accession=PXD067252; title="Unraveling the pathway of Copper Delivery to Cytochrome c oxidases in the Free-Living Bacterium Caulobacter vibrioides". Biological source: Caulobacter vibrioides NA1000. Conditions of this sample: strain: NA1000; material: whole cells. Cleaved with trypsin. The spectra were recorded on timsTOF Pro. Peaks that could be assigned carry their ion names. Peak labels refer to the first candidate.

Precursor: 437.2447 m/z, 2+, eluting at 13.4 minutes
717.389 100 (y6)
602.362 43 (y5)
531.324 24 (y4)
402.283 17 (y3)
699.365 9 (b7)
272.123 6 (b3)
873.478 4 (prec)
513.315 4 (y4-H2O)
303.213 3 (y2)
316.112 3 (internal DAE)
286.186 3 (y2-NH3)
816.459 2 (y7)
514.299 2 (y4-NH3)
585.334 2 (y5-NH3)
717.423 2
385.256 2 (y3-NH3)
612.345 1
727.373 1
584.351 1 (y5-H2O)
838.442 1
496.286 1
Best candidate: GVDAEVKR [99%]
Mods: none | Calculated monoisotopic mass: 872.4716 Da | Error: +3.7 ppm | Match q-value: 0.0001 | Source protein: Pyruvate dehydrogenase E1 component subunit alpha (pdhA, A0A0H3C8U6) | Protein's organism: Caulobacter vibrioides